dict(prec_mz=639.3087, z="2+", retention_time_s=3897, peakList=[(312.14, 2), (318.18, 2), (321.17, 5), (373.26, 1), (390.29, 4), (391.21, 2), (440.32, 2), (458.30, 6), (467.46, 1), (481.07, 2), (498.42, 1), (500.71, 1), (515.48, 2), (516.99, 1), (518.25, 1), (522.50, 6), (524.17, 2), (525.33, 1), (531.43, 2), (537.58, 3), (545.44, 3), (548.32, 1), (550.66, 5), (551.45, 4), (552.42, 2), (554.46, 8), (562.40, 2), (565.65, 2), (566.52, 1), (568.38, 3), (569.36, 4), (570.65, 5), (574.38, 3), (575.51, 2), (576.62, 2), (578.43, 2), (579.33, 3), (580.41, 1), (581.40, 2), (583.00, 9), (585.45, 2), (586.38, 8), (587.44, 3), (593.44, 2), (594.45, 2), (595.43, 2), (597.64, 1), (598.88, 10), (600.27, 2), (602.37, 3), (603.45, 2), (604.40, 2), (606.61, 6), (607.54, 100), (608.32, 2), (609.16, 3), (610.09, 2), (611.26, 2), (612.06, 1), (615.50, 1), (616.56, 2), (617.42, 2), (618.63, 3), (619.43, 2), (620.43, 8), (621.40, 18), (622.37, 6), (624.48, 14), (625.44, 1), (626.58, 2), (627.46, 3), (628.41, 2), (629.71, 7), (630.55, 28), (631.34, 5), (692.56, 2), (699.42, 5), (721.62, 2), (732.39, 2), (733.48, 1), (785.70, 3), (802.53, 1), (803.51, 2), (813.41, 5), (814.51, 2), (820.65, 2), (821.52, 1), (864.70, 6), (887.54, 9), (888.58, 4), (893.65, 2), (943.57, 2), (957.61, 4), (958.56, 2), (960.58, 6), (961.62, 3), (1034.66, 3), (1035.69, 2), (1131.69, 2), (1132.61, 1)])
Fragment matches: y2 +C(+71.04)K 321.17, y3 +H 458.30, y4 +Q 586.38, y5 +I 699.42, y6 +N 813.41, y7 +F 960.58, y9²⁺ +GM(+15.99) 583.00, b3 +LGM(+15.99) 318.18, b5 +FN 579.33, b8 +IQH 957.61, y4-H2O 568.38, y4-NH3 569.36, parent-H2O²⁺ 630.55, b5 isotope 580.41, y4 isotope 587.44, y6 isotope 814.51, b8 isotope 958.56, y7 isotope 961.62
Peptide: LGM(+15.99)FNIQHC(+71.04)K [probable, 90%]
Mods: oxidation on M3 and propionamide on C9; Formula: C55H88N16O15S2; Calculated mass: 1276.6056 Da; Mass error: -2.2 ppm; Matched intensity: 23%; Taxon: Homo sapiens; Order taken from the database: G2-M3, C9-K10

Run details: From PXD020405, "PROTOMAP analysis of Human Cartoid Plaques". The specimen is from Homo sapiens. Sample conditions: material: carotid atherosclerotic plaque tissue; clinical group: carotid atherosclerosis; method: SDS-PAGE in-gel tryptic digest, label-free LC-MS/MS; fraction: gel band 10. The protein sample was treated with trypsin for digestion. Method used for fragmentation: CID. Expect fragment mass errors of up to 0.5 m/z.